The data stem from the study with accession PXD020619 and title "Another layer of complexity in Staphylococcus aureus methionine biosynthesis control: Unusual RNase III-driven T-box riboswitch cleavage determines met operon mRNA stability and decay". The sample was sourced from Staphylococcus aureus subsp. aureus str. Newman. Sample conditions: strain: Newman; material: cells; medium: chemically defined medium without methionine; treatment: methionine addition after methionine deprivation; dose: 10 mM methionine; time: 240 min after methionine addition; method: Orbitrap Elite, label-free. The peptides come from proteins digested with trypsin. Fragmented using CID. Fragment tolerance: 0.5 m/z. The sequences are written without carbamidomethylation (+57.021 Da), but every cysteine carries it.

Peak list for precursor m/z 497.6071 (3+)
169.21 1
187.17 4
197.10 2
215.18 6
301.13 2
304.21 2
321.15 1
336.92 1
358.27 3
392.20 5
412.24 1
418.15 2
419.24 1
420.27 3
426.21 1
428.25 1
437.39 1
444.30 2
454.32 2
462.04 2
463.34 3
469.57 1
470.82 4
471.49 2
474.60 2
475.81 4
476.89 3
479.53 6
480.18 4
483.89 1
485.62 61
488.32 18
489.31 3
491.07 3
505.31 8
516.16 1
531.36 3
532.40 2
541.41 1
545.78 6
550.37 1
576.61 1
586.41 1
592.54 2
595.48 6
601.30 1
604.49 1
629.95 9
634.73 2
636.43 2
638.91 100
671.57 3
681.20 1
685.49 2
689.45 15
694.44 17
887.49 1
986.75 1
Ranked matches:
#1 LTSVDKENVLASSK (confident)
Modified residues: none
Explained intensity: 61%
Bond coverage: 6 of 13
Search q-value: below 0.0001
Protein: 3-isopropylmalate dehydrogenase (leuB, P65100)
Location: 180-193
Residues the ladder does not order: D5-V9, A11-K14
Explained peaks:
a2	187.17
b2	215.18
y4	392.20
b9-17(2+)	485.62
y5	505.31
y10(2+)	545.78
y11(2+)	595.48
y12(2+)	638.91
y13(2+)	689.45